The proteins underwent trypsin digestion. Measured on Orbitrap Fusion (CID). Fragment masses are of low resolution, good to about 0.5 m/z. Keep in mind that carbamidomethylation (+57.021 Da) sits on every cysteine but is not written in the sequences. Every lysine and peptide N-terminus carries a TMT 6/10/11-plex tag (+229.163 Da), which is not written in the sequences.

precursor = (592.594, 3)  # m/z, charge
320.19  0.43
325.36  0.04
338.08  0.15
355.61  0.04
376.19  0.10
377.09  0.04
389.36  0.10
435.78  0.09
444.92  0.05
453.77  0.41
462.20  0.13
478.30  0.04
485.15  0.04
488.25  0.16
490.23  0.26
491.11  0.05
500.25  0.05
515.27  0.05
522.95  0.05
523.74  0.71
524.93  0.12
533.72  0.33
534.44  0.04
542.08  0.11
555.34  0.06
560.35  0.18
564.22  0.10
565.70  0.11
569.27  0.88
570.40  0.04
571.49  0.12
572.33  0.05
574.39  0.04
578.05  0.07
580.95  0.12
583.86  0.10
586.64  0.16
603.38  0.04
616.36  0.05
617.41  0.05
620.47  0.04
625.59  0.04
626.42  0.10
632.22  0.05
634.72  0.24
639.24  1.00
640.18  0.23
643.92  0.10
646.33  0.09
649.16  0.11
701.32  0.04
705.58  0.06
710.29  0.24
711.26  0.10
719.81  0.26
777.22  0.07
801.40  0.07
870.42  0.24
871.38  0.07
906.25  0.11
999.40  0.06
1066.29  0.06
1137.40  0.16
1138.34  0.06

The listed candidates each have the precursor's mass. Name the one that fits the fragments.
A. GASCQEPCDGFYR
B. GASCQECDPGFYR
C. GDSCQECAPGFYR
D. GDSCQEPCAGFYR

Result: C, GDSCQECAPGFYR.

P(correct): 0.99
Identified fragments:
338.08 y_2
485.15 y_3
542.08 y_4
639.24 y_5
710.29 y_6
355.61 y_6++
870.42 y_7
435.78 y_7++
999.40 y_8
500.25 y_8++
564.22 y_9++
649.16 b_4
777.22 b_5
906.25 b_6
453.77 b_6++
1066.29 b_7
533.72 b_7++
1137.40 b_8
569.27 b_8++
646.33 b_10++
719.81 b_11++
801.40 b_12++
560.35 b_8-H2O++
320.19 y_5++ or y_2-H2O
586.64 precursor-H2O+++
640.18 y_5 isotope
711.26 y_6 isotope
871.38 y_7 isotope
1138.34 b_8 isotope